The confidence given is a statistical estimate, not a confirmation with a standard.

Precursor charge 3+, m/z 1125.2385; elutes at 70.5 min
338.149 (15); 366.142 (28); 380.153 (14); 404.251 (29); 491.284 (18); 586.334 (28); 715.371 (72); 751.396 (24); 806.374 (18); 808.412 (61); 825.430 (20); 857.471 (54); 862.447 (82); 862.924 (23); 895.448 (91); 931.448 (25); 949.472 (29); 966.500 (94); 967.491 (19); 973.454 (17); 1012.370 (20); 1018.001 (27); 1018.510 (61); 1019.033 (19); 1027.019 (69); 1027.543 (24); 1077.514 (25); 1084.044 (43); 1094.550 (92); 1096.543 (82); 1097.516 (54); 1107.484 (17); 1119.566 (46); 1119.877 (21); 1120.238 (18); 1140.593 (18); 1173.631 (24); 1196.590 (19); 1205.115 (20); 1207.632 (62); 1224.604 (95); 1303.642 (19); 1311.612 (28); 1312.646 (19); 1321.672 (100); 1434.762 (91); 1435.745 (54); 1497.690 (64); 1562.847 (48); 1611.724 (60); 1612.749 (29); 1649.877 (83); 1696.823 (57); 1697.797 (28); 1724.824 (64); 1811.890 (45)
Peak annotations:
y13+: 1321.67
b11+: 1224.60
y10+: 966.50
y11+: 1094.55
y14+: 1434.76
y9+: 895.45
y16+: 1649.88
b10+: 1096.54
b8+: 862.45
b7+: 715.37
b19++: 1027.02
b16+: 1724.82
b14+: 1497.69
y12+: 1207.63
y8+: 808.41
b19-NH3++: 1018.51
b15+: 1611.72
a16+: 1696.82
y15+: 1562.85
prec-NH3+++: 1119.57
b17+: 1811.89
b20++: 1084.04
b9+: 949.47
y4+: 404.25
b6+: 586.33
b12+: 1311.61
b19-H2O++: 1018.00
b9-H2O+: 931.45
y11-NH3+: 1077.51
y7+: 751.40
b16++: 862.92
y16++: 825.43
y13-H2O+: 1303.64
y5+: 491.28
b15++: 806.37
b21++: 1140.59
Plausible peptides:
1) RTGSLAEFSFQSGENISKLNIQASGPYSSVAK | very high, 99%
Precursor error: -0.4 ppm; Matched intensity: 79%; Backbone bonds with an ion: 21 of 31; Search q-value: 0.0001; Organism: Dreissena polymorpha; Measured neutral mass: 3372.694 Da; Residues the ladder does not order: R1-A6, G13-E14, P26-Y27, S29-K32

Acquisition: Species sampled: Dreissena polymorpha. The peptides result from digestion with trypsin. Instrument for these spectra: Q Exactive HF.